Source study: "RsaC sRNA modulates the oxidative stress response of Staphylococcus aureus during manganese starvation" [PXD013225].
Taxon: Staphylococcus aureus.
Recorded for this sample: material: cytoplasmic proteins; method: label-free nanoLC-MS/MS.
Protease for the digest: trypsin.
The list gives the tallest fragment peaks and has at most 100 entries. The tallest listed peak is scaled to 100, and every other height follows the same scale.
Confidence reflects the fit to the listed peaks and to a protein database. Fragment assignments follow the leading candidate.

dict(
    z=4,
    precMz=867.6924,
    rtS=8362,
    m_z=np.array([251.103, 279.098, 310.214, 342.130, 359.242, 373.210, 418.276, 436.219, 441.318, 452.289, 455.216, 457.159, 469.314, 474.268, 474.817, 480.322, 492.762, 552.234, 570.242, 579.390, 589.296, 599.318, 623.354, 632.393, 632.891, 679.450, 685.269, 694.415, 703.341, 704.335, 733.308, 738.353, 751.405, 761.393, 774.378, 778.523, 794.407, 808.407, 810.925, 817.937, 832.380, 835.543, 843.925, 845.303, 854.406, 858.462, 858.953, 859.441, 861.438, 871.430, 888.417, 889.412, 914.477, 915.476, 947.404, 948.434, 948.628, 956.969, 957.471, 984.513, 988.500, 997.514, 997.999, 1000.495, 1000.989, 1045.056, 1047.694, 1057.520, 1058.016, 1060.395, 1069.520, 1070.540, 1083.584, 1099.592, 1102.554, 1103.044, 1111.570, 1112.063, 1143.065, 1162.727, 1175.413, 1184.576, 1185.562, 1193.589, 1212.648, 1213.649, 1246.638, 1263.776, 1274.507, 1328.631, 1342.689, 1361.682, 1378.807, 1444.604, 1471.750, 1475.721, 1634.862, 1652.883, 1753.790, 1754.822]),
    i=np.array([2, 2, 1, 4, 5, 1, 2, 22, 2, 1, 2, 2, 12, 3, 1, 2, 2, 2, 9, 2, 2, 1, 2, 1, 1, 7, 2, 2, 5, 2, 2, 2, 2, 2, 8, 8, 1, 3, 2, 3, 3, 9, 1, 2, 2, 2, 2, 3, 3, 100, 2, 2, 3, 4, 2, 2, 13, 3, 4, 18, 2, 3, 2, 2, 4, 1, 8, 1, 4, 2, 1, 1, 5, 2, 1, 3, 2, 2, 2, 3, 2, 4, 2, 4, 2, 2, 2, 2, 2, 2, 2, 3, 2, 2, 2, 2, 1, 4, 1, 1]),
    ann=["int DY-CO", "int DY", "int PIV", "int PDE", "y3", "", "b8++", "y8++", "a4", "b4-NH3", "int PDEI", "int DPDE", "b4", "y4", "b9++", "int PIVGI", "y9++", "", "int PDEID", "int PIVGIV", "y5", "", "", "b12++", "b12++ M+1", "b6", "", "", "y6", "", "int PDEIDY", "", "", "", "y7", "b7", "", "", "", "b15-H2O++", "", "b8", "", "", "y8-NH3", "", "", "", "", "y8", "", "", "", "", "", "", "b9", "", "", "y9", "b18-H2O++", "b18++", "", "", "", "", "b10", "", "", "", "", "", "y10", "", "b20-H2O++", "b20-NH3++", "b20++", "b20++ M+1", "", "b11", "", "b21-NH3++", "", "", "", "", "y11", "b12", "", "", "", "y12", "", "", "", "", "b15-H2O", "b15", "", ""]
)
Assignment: KLNIPIVGIVDTNC[Carbamidomethyl]DPDEIDYVIPANDDAIR
Estimated confidence: 99%
Alternative assignments: nothing close
Mods: carbamidomethylation on C14
Formula: C151H243N39O52S
Calculated monoisotopic mass: 3466.7290 Da
Mass error: +3.3 ppm
Explained intensity: 73%
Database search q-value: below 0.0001
Protein match: Small ribosomal subunit protein uS2 (rpsB, P66543)
Residues: 178-208
Taxon: Staphylococcus aureus
Residues the ladder does not order: K1-I4, P5-I6, N13-D15, P16-E18, A29-R31